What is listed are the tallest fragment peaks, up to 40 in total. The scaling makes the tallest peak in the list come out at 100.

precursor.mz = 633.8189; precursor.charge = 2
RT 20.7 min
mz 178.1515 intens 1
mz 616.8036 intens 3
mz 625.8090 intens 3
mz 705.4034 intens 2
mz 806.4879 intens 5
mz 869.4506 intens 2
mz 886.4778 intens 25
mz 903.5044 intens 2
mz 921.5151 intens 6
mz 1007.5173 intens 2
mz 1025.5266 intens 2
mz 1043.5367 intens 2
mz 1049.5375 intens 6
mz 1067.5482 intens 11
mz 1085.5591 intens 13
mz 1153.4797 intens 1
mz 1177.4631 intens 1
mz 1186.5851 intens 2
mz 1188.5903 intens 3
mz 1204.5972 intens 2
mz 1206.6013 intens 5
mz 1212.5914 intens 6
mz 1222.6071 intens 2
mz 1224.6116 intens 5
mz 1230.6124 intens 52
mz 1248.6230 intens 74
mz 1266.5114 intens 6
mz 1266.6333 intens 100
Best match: ETDDRRRRY - good, 90%
PTMs: none; Monoisotopic mass: 1265.6225 Da; Bonds covered: 3 of 8; Protein: Leukocyte receptor cluster member 1 (LENG1, Q96BZ8); Organism: Homo sapiens; Precursor neutral mass: 1265.623 Da; Residues whose order the peaks leave open: E1-D3
Peak assignments: 806.4879 -> y5 | 903.5044 -> y6-H2O | 921.5151 -> y6 | 1067.5482 -> b8-H2O | 1085.5591 -> b8 | 1266.6333 -> precursor

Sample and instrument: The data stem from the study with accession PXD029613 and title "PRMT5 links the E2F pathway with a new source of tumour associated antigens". The sample was obtained from Homo sapiens. Sample conditions: strain: HCT116; material: colon cancer cells. The spectra come from peptides that were not subjected to protease digestion. Mass spectrometer used: Orbitrap Fusion Lumos.